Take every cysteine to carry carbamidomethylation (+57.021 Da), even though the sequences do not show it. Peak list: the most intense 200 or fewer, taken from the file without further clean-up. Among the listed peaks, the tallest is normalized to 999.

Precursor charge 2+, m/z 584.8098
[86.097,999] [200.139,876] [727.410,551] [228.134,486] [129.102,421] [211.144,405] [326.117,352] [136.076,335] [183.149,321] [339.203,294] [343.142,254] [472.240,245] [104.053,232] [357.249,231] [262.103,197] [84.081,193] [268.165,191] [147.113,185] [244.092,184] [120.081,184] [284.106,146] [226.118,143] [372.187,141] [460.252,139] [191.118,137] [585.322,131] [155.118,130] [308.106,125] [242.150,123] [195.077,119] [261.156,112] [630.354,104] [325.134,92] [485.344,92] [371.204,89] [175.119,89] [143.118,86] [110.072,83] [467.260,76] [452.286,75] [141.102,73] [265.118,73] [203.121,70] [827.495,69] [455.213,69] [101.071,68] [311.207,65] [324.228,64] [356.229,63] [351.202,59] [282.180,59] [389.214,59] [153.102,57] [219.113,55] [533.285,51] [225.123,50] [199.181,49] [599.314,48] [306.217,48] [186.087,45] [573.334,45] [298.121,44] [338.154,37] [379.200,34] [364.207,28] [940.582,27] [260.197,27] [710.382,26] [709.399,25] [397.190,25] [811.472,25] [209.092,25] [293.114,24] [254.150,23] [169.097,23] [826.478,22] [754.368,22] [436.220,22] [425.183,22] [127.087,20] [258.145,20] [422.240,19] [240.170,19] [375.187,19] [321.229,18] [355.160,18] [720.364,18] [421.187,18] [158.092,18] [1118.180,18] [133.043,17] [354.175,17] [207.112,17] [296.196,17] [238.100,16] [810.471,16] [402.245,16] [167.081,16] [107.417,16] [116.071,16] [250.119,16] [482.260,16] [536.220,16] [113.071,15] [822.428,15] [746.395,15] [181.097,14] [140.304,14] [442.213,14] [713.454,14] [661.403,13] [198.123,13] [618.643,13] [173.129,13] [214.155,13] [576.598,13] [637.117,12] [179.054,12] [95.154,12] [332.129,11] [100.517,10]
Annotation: 147.113 [y1]; 261.156 [y3]; 389.214 [y4]; 460.252 [y5]; 573.334 [y6]; 630.354 [y7]; 727.410 [y8]; 364.207 [y8^2]; 826.478 [y9]; 343.142 [b3]; 442.213 [b4]; 129.102 [y1-H2O]; 371.204 [y4-H2O]; 372.187 [y4-NH3]; 710.382 [y8-NH3]; 195.077 [b2-NH3]; 325.134 [b3-H2O]; 326.117 [b3-NH3]; 425.183 [b4-NH3]; 242.150 [internal-GLA]; 254.150 [internal-VPG]; 268.165 [internal-PGL]; 339.203 [internal-PGLA]; 467.260 [internal-PGLAQ]; 84.081 [imm K-NH3]; 86.097 [imm L/I]; 101.071 [imm Q]; 104.053 [imm M]
Likeliest peptide: NPMVPGLAQGGK
P(correct): 0.99
Alternative assignments: none
Modified residues: none
Molecular formula: C50H85N15O15S
Theoretical neutral mass: 1167.6070 Da
Share of listed intensity explained: 42%
Bonds covered: 8 of 11
Specificity: one end was not made by the enzyme

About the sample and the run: Sample: Saccharomyces cerevisiae. Experimental condition: medium: YPD. Protease: trypsin. The mass spectrometer was Q Exactive HF.